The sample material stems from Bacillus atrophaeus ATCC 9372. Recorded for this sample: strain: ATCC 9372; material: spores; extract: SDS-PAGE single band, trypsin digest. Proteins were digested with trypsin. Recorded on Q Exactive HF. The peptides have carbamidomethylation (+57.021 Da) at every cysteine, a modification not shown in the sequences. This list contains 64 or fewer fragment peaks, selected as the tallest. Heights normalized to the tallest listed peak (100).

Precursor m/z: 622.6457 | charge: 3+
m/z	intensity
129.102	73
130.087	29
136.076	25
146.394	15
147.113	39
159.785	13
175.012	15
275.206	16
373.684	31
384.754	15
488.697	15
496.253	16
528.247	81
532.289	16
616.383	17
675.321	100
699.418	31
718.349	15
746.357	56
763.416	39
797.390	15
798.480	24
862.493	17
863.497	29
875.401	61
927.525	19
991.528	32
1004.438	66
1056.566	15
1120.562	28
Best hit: RQENFAEEVM[+15.9949]NQVKK, probability 0.99
Mods: oxidation on M10
Elemental formula: C78H128N24O27S
Calculated mass: 1864.9101 Da
Mass error: +2.7 ppm
Share of listed intensity explained: 82%
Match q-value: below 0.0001
Observed mass: 1864.915 Da
Residues whose order the peaks leave open: R1-N4, N11-V13
Assignments: {"129.102": "y1-H2O", "130.087": "y1-NH3", "147.113": "y1", "275.206": "y2", "373.684": "b6 2+", "528.247": "b4", "616.383": "y5", "675.321": "b5", "699.418": "y6-CH4SO", "718.349": "y12-NH3 2+", "746.357": "b6", "763.416": "y6", "798.480": "y7-CH4SO", "862.493": "y7", "875.401": "b7", "927.525": "y8-CH4SO", "991.528": "y8", "1004.438": "b8", "1056.566": "y9-CH4SO", "1120.562": "y9"}